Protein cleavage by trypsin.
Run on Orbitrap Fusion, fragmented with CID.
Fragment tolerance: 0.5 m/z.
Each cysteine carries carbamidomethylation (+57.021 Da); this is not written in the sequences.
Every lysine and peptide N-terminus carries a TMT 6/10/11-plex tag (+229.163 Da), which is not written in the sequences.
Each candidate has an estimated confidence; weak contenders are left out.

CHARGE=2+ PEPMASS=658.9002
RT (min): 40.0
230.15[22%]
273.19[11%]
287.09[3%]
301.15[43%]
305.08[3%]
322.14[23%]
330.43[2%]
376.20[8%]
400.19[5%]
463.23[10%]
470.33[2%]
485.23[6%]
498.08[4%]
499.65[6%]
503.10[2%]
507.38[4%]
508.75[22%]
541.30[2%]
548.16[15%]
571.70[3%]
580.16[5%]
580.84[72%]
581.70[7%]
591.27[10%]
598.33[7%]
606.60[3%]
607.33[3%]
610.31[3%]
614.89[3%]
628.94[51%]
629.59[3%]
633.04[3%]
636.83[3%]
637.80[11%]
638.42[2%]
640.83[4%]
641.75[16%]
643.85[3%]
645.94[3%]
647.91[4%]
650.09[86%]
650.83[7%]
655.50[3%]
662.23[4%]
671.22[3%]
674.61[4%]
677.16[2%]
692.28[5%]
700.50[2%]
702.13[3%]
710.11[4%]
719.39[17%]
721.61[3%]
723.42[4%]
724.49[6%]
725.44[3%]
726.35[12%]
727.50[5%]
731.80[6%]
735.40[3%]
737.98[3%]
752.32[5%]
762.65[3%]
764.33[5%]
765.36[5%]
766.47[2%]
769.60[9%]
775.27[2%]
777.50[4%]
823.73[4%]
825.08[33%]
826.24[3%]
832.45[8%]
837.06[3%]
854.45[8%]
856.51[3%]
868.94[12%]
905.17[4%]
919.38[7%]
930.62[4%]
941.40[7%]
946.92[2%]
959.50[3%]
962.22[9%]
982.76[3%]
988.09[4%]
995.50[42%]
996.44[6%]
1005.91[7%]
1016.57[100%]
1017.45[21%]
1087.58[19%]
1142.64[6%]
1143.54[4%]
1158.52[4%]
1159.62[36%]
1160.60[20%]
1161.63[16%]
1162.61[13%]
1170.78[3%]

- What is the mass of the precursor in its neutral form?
  The calculation (m/z − 1.00728) × 2 returns 1315.786 Da.

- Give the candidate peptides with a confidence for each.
  APSLGAQSK, secure

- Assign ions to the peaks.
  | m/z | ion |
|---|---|
| 273.19 | a1 |
| 301.15 | b1 |
| 376.20 | y1 |
| 463.23 | y2 |
| 485.23 | b3 |
| 508.75 | y8²⁺ |
| 591.27 | y3 |
| 598.33 | b4 |
| 650.09 | prec-H2O²⁺ |
| 719.39 | y5 |
| 726.35 | b6 |
| 727.50 | b6 M+1 |
| 832.45 | y6 |
| 854.45 | b7 |
| 941.40 | b8 |
| 1016.57 | y8 |
| 1017.45 | y8 M+1 |

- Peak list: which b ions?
  b1, b3, b4, b6, b7 and b8.

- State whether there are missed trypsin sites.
  None were missed.

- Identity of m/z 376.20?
  m/z 376.20 corresponds to y1, i.e. the last residue (K), charge 1+.

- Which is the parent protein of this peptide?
  Cingulin-like protein 1 (CGNL1, Q0VF96), residues 484 to 492.